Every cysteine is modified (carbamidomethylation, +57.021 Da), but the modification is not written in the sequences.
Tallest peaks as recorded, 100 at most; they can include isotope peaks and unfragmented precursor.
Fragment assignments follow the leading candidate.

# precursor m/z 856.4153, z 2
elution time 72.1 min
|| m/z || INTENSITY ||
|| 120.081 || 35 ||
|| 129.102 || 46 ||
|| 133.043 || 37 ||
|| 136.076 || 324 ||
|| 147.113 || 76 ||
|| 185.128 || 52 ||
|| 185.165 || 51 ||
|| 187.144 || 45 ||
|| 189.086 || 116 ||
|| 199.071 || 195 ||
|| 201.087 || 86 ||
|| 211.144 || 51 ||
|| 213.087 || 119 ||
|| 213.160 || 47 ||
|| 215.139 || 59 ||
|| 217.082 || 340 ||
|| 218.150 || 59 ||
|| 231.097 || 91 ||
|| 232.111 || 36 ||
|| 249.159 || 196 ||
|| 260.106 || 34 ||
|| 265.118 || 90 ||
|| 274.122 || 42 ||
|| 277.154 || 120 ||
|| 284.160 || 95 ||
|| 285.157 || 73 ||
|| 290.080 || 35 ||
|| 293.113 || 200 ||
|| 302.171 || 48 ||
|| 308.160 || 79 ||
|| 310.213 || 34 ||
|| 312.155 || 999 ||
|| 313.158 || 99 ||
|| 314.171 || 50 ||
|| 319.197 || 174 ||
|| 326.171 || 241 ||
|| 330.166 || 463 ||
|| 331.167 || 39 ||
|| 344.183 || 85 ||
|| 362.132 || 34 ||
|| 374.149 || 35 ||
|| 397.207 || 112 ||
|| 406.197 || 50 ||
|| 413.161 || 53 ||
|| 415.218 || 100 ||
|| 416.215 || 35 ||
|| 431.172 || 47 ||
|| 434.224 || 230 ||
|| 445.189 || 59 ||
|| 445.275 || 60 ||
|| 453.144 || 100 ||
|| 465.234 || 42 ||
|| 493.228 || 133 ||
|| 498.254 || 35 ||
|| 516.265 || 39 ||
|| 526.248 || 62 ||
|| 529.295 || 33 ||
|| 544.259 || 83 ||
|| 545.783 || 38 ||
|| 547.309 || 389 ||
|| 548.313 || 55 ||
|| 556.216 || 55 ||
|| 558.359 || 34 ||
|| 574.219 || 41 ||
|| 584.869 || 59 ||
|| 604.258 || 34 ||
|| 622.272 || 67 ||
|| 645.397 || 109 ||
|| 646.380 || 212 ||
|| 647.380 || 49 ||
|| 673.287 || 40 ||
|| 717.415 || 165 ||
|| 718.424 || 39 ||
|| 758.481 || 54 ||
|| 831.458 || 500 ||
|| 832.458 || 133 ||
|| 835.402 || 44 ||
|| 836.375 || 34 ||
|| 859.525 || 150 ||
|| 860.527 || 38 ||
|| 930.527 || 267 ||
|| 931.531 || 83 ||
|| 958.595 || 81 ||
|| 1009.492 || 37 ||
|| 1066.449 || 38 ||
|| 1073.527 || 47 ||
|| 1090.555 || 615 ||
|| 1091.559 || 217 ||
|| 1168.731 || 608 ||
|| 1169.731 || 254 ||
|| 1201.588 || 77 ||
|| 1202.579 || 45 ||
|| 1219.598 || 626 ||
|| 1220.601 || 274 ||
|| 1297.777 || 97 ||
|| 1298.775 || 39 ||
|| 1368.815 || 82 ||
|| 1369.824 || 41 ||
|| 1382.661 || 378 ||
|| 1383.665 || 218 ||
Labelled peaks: {"129.102": "y1-18", "133.043": "imm(C(cam))", "136.076": "imm(Y)", "147.113": "y1", "185.165": "int(VL-28)", "187.144": "int(TL-28)", "189.086": "a2", "199.071": "b2-18", "213.160": "int(VL)", "215.139": "int(TL)", "217.082": "b2", "218.150": "y2", "232.111": "int(CV-28)", "249.159": "int(LY-28)", "260.106": "int(CV)", "265.118": "int(YE-28)", "277.154": "int(LY)", "285.157": "int(VNA)", "290.080": "int(EC)", "293.113": "int(YE)", "302.171": "a3", "312.155": "b3-18", "313.158": "b3-18 M+1", "319.197": "y3", "330.166": "b3", "331.167": "b3 M+1", "374.149": "int(CVN)", "406.197": "int(LYE)", "416.215": "y4-18", "434.224": "y4", "445.189": "int(CVNA)", "453.144": "int(YEC)", "465.234": "a4", "493.228": "b4", "529.295": "y5-18", "545.783": "y10^2+", "547.309": "y5", "548.313": "y5 M+1", "604.258": "b5-18", "622.272": "b5", "646.380": "y6", "647.380": "y6 M+1", "717.415": "y7", "718.424": "y7 M+1", "831.458": "y8", "832.458": "y8 M+1", "930.527": "y9", "931.531": "y9 M+1", "1066.449": "b9", "1073.527": "y10-17", "1090.555": "y10", "1091.559": "y10 M+1", "1201.588": "y11-18", "1219.598": "y11", "1220.601": "y11 M+1", "1382.661": "y12", "1383.665": "y12 M+1"}
Peptide candidates:
#1 DTLYECVNAVLDTAK, probability 99%
Chemical formula: C73H118N18O27S; Precursor mass error: +1.5 ppm; Explained intensity: 72%; Bond coverage: 13 of 14; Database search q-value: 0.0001; Organism: Psylliodes chrysocephalus; Residues the ladder does not order: D1-T2

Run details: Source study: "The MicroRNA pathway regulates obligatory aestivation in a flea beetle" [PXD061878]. The origin of the sample is Psylliodes chrysocephalus. Sample details: material: whole body, adult females (pool of 4). Protein digestion was performed with trypsin. Acquired on Q Exactive with HCD.